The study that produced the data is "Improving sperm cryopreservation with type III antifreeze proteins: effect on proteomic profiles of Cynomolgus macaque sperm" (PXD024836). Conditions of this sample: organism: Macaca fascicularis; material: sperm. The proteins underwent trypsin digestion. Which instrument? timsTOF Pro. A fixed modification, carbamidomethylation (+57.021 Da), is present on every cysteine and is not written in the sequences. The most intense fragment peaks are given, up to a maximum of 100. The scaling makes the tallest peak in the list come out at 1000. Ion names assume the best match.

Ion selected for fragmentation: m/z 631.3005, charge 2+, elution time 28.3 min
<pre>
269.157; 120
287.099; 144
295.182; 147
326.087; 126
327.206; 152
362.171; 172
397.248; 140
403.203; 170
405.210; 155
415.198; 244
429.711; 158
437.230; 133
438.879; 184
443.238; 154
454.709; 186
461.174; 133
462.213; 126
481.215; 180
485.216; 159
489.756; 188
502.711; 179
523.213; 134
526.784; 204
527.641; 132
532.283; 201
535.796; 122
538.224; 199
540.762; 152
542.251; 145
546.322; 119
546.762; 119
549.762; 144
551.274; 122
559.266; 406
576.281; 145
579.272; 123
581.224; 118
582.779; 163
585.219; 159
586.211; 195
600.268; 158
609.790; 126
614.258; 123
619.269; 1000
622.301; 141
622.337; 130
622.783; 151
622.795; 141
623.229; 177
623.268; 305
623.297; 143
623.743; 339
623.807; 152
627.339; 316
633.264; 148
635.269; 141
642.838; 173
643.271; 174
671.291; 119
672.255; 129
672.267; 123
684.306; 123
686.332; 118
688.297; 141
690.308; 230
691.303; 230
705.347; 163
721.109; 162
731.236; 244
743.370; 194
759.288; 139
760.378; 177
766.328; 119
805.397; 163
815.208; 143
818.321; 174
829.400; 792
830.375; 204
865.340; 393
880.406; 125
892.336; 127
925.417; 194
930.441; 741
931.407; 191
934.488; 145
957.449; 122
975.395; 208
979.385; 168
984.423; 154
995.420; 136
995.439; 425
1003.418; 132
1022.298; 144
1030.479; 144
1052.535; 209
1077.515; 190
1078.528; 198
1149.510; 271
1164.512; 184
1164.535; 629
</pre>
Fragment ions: y3 (397.248) | y5 (627.339) | y7 (829.400) | y8 (930.441) | y9 (1077.515) | y10 (1164.535) | y10^2 (582.779) | b6 (635.269) | b8 (865.340) | b4-18 (415.198) | b9-18 (984.423) | precursor-18^2 (622.301) | precursor-17^2 (622.795) | precursor-17^2 M+1 (623.297) | y9 M+1 (1078.528)
Best match: PSFTSDTEHLK
P(correct): 0.99
PTMs: none
Molecular formula: C55H84N14O20
Precursor error: -9.6 ppm
Share of listed intensity explained: 23%
Backbone bonds with an ion: 6 of 10
Observed mass: 1260.586 Da
Termini: one end was not made by the enzyme
Residues the ladder does not order: S5-D6, T7-E8, H9-K11